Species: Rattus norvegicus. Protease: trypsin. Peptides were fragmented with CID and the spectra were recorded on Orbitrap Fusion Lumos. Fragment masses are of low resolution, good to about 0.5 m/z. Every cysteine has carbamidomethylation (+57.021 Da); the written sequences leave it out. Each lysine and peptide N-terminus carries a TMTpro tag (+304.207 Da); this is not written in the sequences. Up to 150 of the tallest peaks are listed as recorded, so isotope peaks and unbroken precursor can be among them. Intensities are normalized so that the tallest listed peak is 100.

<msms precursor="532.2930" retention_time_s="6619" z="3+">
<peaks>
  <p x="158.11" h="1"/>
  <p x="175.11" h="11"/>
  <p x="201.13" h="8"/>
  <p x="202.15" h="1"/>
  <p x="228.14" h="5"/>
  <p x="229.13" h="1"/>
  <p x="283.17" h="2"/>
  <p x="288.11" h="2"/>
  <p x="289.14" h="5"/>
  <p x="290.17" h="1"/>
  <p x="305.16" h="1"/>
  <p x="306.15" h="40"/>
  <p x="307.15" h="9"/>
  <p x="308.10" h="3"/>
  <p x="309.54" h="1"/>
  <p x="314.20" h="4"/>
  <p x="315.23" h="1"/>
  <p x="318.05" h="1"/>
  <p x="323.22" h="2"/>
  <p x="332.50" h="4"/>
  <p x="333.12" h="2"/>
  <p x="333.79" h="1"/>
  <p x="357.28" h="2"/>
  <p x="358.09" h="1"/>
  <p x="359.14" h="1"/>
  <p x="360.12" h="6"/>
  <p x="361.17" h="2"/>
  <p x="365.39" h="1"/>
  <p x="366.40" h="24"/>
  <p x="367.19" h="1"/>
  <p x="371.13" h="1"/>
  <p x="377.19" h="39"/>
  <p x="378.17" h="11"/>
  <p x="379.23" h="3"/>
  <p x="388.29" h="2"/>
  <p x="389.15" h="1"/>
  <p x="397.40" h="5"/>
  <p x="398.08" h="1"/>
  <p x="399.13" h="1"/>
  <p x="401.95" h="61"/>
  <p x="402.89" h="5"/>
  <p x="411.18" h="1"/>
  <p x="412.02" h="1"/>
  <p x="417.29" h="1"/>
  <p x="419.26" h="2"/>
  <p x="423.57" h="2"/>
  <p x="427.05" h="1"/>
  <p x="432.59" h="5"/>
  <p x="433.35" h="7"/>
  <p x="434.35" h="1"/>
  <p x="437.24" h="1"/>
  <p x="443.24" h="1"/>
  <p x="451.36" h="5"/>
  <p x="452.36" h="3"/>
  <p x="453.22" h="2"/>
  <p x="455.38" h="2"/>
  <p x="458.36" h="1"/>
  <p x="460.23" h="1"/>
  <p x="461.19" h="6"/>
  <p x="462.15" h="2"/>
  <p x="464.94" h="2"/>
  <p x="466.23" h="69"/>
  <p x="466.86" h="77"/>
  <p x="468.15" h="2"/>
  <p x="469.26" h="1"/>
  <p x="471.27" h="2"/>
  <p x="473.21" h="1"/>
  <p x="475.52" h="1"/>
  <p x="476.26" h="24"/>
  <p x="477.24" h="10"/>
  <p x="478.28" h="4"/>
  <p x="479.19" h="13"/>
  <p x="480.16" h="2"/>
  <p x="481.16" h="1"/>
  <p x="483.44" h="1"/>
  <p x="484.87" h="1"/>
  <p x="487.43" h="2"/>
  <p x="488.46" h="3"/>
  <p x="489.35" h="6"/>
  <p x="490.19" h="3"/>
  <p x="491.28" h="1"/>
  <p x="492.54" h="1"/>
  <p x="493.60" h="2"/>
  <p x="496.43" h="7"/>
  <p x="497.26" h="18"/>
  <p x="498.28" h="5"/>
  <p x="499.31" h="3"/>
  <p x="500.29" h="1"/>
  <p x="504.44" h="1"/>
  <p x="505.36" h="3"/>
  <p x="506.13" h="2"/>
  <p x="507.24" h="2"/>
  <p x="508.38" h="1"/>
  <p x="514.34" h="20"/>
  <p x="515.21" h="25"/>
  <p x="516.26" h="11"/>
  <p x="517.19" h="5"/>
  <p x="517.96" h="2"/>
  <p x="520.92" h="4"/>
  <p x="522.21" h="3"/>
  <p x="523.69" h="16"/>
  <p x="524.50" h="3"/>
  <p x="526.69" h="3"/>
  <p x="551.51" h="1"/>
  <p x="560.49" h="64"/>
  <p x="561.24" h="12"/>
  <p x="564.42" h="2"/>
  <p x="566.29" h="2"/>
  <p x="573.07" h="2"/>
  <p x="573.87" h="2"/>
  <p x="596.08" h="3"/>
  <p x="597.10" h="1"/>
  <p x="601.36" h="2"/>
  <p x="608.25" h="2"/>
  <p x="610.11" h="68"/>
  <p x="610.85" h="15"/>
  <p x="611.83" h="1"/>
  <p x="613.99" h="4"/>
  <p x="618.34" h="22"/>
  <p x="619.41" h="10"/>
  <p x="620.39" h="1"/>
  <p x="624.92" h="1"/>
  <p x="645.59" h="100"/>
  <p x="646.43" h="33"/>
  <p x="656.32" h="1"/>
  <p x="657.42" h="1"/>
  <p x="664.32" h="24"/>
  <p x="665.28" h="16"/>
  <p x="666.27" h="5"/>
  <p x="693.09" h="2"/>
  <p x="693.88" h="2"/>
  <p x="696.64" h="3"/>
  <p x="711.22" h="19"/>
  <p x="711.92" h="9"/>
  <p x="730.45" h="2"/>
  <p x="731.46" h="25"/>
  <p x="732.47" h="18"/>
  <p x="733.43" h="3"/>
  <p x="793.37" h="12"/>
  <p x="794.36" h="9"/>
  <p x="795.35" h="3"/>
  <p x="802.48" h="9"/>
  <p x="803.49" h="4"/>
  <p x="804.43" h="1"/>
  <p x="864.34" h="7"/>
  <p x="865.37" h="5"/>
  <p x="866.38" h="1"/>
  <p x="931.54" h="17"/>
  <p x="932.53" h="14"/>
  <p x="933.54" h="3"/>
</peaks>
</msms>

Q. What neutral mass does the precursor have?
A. (m/z − 1.00728) × 3 = 1593.857 Da.

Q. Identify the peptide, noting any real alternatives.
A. EALLAEMGVAMR [secure]

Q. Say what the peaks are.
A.
ion	m/z
y1	175.11
y2-H2O	288.11
y2-NH3	289.14
y2	306.15
y3-NH3	360.12
y3-NH3 isotope	361.17
b4++	366.40
y3	377.19
y3 isotope	378.17
b5++	401.95
b6++	466.23
y4	476.26
y4 isotope	477.24
y9++	489.35
b2	505.36
y5-H2O	515.21
b8++	560.49
b9++	610.11
b3	618.34
b3 isotope	619.41
b10++	645.59
y6	664.32
b11++	711.22
b4	731.46
y7	793.37
b5	802.48
b5 isotope	803.49
y8	864.34
y8 isotope	865.37
b6	931.54

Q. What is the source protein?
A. Kinesin-like protein KIF1A (Kif1a, F1M4A4), residues 475 to 486.

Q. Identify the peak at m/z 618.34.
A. m/z 618.34 is b3: the first 3 residues (EAL), charge 1+.

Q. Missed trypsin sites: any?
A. Zero missed sites.

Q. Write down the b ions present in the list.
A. b2, b3, b4, b5, b6, b8, b9, b10 and b11.